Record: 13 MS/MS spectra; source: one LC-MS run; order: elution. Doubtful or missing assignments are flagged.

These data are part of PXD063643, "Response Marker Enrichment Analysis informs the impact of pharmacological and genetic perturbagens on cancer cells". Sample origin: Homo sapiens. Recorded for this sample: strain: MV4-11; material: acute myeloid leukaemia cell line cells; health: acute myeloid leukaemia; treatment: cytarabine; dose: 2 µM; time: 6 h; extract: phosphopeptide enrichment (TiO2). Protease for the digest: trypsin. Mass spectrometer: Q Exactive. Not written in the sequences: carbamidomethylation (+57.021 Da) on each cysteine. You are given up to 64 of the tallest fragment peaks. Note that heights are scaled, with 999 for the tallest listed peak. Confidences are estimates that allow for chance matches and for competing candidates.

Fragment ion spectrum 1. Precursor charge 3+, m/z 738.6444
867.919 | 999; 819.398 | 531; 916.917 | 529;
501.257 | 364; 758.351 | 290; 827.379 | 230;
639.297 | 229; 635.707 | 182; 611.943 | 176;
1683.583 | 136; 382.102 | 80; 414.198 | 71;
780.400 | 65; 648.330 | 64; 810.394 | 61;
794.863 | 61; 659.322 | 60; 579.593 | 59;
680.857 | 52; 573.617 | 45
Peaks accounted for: nothing assigned
First choice: no peptide assigned
Neutral mass: 2212.911 Da

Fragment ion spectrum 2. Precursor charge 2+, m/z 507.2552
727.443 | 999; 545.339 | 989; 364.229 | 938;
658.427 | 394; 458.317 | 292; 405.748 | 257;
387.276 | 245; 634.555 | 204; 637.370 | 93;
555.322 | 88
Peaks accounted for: 387.28 y3 +LVR; 458.32 y4 +A; 545.34 y5 +S; 658.43 y6 +L; 727.44 y7-98; 364.23 y7-98^2+
First choice: STS[Phospho]LSALVR
Match confidence: strong, 95%
Other contenders: none
Mods: phosphorylation on S3; Bonds covered: 4 of 8; Neutral mass: 1012.496 Da

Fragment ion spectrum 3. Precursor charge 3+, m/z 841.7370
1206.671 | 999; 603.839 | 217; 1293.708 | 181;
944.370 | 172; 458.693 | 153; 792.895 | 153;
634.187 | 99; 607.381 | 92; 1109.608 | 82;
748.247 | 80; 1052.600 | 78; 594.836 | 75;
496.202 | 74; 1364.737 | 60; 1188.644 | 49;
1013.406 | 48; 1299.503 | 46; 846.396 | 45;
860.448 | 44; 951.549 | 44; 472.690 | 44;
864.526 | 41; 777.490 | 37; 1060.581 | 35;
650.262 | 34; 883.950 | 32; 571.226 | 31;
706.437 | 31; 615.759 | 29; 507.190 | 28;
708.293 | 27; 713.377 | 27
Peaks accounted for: 607.38 y5; 706.44 y6 +V; 777.49 y7 +A; 864.53 y8 +S; 951.55 y9 +S; 1052.60 y10 +T; 1109.61 y11 +G; 1206.67 y12 +P; 603.84 y12^2+; 1293.71 y13 +S; 1364.74 y14 +A; 748.25 b7; 944.37 b9 +PV; 472.69 b9^2+; 615.76 b12^2+ +SQA; 1188.64 y12-18; 594.84 y12-18^2+; 496.20 b5-98; 650.26 b7-98; 846.40 b9-98; 1013.41 b10-18; 507.19 b10-18^2+; 571.23 b11-18^2+; 1299.50 b13-18
First choice: SMAHS[Phospho]PGPVSQASPGTSSAVLFLSK
Match confidence: strong, 85%
Other contenders: S[Phospho]MAHSPGPVSQASPGTSSAVLFLSK [very weak, 10%]
Mods: phosphorylation on S5; Bonds covered: 12 of 24; Neutral mass: 2522.189 Da

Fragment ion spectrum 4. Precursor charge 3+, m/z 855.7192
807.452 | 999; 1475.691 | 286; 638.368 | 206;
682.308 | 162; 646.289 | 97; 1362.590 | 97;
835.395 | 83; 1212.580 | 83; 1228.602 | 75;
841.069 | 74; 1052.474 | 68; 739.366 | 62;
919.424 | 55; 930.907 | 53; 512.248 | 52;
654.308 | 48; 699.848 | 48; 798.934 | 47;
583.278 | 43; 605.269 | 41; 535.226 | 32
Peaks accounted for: nothing assigned
First choice: not identified
Neutral mass: 2564.136 Da

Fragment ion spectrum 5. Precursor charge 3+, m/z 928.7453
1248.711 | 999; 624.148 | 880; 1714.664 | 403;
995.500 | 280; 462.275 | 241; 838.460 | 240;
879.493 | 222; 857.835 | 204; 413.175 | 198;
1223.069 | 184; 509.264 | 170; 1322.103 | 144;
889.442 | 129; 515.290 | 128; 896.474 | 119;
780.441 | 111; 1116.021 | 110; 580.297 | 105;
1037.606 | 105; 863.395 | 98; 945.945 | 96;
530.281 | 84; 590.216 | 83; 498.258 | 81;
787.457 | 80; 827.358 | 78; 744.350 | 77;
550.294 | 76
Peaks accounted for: nothing assigned
First choice: none found
Neutral mass: 2783.214 Da

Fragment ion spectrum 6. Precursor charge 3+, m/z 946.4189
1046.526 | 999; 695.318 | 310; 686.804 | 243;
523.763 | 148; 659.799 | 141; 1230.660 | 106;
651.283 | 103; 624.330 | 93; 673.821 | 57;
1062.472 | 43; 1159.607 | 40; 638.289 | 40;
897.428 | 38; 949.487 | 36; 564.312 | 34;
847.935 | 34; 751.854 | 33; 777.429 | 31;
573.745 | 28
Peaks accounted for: 1046.53 b10; 1159.61 b11 +L; 1230.66 b12 +A
First choice: GALVLGYEGWLAGY[Phospho]QM[Oxidation]NFETAKS[Phospho]R
Match confidence: very weak, 20%
Other contenders: GALVLGYEGWLAGYQM[Oxidation]NFET[Phospho]AKS[Phospho]R [very weak, 20%]; GALVLGYEGWLAGY[Phospho]QM[Oxidation]NFET[Phospho]AKSR [very weak, 10%]
Neutral mass: 2836.235 Da

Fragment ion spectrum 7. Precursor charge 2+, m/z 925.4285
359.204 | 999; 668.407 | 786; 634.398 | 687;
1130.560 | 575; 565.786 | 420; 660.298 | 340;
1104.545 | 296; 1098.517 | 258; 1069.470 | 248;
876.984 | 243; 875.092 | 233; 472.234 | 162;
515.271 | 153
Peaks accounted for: 359.20 y3 +PSR; 668.41 y6 +PLV; 1130.56 y10; 565.79 y10^2+
First choice: NVIPDT[Phospho]PPST[Phospho]PLVPSR
Match confidence: weak, 45%
Other contenders: NVIPDT[Phospho]PPS[Phospho]TPLVPSR [very weak, 15%]
Neutral mass: 1848.842 Da

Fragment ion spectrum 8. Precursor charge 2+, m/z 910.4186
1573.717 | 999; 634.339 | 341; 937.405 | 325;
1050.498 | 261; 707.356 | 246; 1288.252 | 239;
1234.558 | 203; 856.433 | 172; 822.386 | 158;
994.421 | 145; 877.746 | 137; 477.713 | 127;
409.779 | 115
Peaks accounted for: 1234.56 y10; 822.39 y14-18^2+
First choice: GTVQEAGTLLS[Phospho]S[Phospho]KNVR
Match confidence: very weak, 10%
Other contenders: GTVQEAGT[Phospho]LLS[Phospho]SKNVR [very weak, 5%]; GTVQEAGT[Phospho]LLSS[Phospho]KNVR [very weak, 5%]
Neutral mass: 1818.823 Da

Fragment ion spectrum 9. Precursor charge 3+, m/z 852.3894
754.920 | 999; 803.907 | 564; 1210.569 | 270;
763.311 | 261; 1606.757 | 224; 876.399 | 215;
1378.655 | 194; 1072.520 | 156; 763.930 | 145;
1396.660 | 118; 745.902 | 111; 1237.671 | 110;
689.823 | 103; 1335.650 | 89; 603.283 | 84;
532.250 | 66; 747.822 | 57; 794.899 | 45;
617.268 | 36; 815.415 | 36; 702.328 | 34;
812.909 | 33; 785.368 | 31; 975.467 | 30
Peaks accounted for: 532.25 y5; 603.28 y6 +A; 763.31 y7 +C; 876.40 y8 +I; 975.47 y9 +V; 1072.52 y10 +P; 747.82 y14^2+; 1396.66 y14-98; 815.42 b7-18
First choice: VMTIPYQPMPASS[Phospho]PVICAGGQDR
Match confidence: moderate, 70%
Other contenders: VMTIPYQPMPAS[Phospho]SPVICAGGQDR [very weak, 15%]
Neutral mass: 2554.146 Da

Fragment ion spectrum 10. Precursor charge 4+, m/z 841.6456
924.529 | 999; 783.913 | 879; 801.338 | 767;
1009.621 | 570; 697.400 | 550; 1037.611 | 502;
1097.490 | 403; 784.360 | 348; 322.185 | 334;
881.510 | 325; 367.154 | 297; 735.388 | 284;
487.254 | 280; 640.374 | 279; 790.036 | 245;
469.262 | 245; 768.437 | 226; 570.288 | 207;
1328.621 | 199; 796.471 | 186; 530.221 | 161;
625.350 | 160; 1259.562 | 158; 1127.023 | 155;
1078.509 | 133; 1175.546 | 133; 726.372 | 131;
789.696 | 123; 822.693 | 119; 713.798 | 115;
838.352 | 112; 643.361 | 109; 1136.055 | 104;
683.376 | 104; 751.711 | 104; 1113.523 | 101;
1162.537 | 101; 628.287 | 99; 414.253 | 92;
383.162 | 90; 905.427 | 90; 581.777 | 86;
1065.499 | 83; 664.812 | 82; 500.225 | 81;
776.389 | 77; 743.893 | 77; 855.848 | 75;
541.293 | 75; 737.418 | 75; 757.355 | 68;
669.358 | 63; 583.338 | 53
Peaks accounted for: 487.25 y5; 855.85 y16^2+; 640.37 b6; 697.40 b7 +G; 796.47 b8 +V; 924.53 b9 +Q; 1037.61 b10 +L; 783.91 b15^2+; 838.35 y8-98; 530.22 internal PPGDY
First choice: RVVLGDGVQLPPGDYSTTPGGTLFS[Phospho]TT[Phospho]PGGTR
Match confidence: very weak, 30%
Other contenders: RVVLGDGVQLPPGDYSTTPGGTLFST[Phospho]T[Phospho]PGGTR [very weak, 15%]; RVVLGDGVQLPPGDYSTT[Phospho]PGGTLFSTT[Phospho]PGGTR [very weak, 15%]; RVVLGDGVQLPPGDYSTTPGGT[Phospho]LFSTT[Phospho]PGGTR [very weak, 5%]
Neutral mass: 3362.553 Da

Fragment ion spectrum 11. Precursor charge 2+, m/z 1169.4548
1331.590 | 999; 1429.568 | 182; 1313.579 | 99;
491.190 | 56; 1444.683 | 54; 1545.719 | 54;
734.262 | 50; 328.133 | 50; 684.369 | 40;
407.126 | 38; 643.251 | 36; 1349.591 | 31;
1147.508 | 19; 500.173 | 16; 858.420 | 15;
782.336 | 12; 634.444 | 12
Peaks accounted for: 684.37 y5
First choice: DCYT[Phospho]ANWNPLGDS[Phospho]AFYRK
Match confidence: very weak, 25%
Other contenders: DCY[Phospho]TANWNPLGDS[Phospho]AFYRK [very weak, 15%]; DCYTANWNPLGDS[Phospho]AFY[Phospho]RK [very weak, 15%]
Neutral mass: 2336.895 Da

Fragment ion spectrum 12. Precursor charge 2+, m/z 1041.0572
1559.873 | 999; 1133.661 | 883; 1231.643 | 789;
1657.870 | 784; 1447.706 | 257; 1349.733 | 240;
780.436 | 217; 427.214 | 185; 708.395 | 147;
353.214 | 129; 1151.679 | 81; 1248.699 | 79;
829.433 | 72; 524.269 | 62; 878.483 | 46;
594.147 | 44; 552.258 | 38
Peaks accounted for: 1657.87 y11; 829.43 y11^2+; 353.21 b4; 708.40 b7 +AFH
First choice: ALPAAFHTWNRLWRWR
Match confidence: weak, 60%
Other contenders: none
Neutral mass: 2080.100 Da

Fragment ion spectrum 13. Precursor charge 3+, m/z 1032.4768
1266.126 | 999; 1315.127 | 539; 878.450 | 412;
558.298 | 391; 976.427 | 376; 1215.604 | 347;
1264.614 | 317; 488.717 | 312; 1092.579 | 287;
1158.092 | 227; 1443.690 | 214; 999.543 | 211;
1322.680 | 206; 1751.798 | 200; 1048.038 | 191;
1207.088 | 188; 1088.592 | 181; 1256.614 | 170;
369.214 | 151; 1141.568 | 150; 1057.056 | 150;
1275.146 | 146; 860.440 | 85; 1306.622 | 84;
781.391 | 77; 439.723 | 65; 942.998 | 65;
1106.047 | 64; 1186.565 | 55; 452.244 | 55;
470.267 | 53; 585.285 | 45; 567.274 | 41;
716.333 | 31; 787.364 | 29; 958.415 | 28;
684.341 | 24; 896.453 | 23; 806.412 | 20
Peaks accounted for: 558.30 y6; 976.43 y10; 488.72 y10^2+; 1186.57 y12 +PL; 369.21 b4; 470.27 b5 +T; 585.29 b6 +D; 716.33 b7 +M; 787.36 b8 +A; 684.34 y8-98; 781.39 y9-98; 878.45 y10-98; 958.42 y10-18; 439.72 y10-98^2+; 1088.59 y12-98; 806.41 y16-98^2+; 1106.05 y21-98^2+; 1141.57 y22-98^2+; 1207.09 y23-98^2+; 1264.61 y24-98^2+; 1315.13 y25-98^2+; 452.24 b5-18; 567.27 b6-18
First choice: [Acetyl]-AAAITDMADLEELSRLS[Phospho]PLPPGS[Phospho]PGSAAR
Match confidence: moderate, 75%
Other contenders: [Acetyl]-AAAITDMADLEELS[Phospho]RLSPLPPGS[Phospho]PGSAAR [very weak, 15%]
Neutral mass: 3094.409 Da